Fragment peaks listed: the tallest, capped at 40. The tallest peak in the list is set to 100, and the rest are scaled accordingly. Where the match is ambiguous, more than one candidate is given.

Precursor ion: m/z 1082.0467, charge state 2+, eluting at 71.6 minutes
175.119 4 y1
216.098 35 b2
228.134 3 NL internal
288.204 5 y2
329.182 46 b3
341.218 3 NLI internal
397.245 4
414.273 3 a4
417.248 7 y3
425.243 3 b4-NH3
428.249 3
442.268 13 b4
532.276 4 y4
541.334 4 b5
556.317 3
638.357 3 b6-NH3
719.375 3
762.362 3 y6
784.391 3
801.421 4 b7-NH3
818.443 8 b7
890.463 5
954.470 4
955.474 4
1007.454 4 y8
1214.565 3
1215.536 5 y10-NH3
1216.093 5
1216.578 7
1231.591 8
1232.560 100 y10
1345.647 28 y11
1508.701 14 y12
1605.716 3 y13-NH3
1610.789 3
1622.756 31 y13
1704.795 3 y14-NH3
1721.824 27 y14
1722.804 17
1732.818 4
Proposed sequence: TNLIVNYLPQNMTQ[+0.9840]DELR
ID confidence: probable
Modifications: deamidation on Q14; Precursor error: +5.1 ppm; Explained intensity: 83%; Backbone bonds with an ion: 13 of 17; Source protein: ELAV-like protein 1 (ELAVL1, Q15717); Position in protein: 20-37; Protein's organism: Homo sapiens; Precursor neutral mass: 2162.079 Da; Residues whose order the peaks leave open: T1-N2, P9-Q10, N11-M12, T13-Q14

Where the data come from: The analysed material came from Homo sapiens. The sample: strain: HAP1; material: cells; dose: 5 µM; time: 4 hours; extract: diGly (ubiquitin remnant) peptide enrichment. Digestion protease: trypsin. How were the spectra acquired? On Q Exactive Plus, using HCD.